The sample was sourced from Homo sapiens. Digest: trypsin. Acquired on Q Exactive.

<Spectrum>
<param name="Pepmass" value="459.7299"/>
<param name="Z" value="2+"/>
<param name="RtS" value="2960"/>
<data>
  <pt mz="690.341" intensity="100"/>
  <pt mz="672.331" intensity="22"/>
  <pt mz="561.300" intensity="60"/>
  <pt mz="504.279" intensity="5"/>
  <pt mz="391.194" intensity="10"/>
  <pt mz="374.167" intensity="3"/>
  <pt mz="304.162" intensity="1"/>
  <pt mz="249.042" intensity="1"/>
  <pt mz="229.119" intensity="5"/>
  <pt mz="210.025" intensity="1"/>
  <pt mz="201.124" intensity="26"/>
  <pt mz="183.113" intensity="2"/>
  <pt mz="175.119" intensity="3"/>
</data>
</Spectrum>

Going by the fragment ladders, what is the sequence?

Given a precursor m/z of 459.7299 and a charge of 2+, the neutral mass equals 917.445 Da.

y ladder from the C-terminus, baseline water + proton = 19.018:
y1 175.119: +156.101 = R
y2 304.162: +129.043 = possibly E
y3 391.194: +87.032 = S
y4 504.279: +113.085 = L/I
y5 561.300: +57.021 = G
y6 690.341: +129.041 = E
From the end of the y ladder to the whole peptide (MH+): 228.11 = a gap that may be D + L/I, or E + V, or M + P (this step gives no order)

Result: <228.11>EGLS<129.043>R, incomplete where a mass is shown. Any L could be I.

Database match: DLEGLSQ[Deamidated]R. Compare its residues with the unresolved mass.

The gap of 228.11 is DL, calculated 228.111.
The gap of 129.043 is Q[Deamidated], calculated 129.043.
Total: 917.445 Da calculated, 917.445 Da from the precursor.

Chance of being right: 99%
Peak identities: 690.341 [y6], 561.300 [y5], 201.124 [a2], 672.331 [y6-H2O], 391.194 [y3], 504.279 [y4], 229.119 [b2], 175.119 [y1], 374.167 [y3-NH3], 304.162 [y2]